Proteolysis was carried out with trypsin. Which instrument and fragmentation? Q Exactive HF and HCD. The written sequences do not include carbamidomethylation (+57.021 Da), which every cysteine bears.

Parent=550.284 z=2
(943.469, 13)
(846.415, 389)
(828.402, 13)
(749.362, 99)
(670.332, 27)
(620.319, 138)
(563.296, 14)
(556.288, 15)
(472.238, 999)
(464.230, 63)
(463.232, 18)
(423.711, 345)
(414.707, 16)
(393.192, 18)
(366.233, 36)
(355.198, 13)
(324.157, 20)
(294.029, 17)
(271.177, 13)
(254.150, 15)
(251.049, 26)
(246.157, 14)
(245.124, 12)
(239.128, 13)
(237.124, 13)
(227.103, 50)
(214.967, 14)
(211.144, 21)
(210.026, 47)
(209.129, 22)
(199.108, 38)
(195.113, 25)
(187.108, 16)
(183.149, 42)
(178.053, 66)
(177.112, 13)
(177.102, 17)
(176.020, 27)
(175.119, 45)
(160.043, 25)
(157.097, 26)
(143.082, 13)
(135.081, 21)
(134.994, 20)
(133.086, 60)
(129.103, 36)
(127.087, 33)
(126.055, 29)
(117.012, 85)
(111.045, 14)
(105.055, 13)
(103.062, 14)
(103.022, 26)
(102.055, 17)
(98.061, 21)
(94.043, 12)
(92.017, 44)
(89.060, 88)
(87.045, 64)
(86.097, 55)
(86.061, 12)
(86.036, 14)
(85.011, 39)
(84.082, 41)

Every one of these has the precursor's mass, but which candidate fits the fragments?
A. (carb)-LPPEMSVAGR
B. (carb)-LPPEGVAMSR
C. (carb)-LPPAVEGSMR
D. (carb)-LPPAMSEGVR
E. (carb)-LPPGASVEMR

Candidate B.

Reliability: 0.85
Peak annotations: {"86.10": "immonium L/I", "102.06": "immonium E", "129.10": "a1", "157.10": "b1", "175.12": "y1", "195.11": "int. PP", "199.11": "int. PE-CO", "227.10": "int. PE", "245.12": "y2-NH3", "254.15": "b2", "324.16": "int. PPE", "393.19": "y3", "414.71": "y8-H2O²⁺", "423.71": "y8²⁺", "463.23": "y9-H2O²⁺", "464.23": "y4", "472.24": "y9²⁺", "563.30": "y5", "620.32": "y6", "749.36": "y7", "828.40": "y8-H2O", "846.42": "y8", "943.47": "y9"}